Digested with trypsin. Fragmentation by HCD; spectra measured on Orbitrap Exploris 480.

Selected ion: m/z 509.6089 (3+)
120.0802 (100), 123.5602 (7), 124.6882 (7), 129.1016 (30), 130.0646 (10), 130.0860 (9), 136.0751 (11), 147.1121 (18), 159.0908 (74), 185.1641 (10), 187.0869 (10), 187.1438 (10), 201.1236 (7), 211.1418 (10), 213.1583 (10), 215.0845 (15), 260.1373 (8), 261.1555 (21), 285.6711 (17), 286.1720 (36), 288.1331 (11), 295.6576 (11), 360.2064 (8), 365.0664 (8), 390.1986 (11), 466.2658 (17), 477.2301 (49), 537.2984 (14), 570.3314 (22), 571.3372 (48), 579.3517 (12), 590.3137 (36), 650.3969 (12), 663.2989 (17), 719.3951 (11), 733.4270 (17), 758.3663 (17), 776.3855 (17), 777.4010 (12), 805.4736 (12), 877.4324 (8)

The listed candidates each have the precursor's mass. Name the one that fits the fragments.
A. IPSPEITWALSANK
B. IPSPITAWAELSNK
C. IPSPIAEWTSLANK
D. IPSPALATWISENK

Answer: D
Matched b and y ions by option: 3 for A, 5 for B, 4 for C and 12 for D.

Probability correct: 90%
Peak labels: [(147.11, "y1 +K"), (261.16, "y2 +N"), (390.20, "y3 +E"), (477.23, "y4 +S"), (590.31, "y5 +I"), (295.66, "y5++"), (776.39, "y6 +W"), (877.43, "y7 +T"), (211.14, "b2 +IP"), (466.27, "b5 +SPA"), (579.35, "b6 +L"), (650.40, "b7 +A"), (129.10, "y1-H2O"), (130.09, "y1-NH3"), (187.09, "y3-NH3++"), (733.43, "b8-H2O"), (201.12, "IS internal"), (260.14, "TW-CO internal"), (288.13, "TW internal"), (537.30, "PSPALA internal"), (159.09, "immonium W")]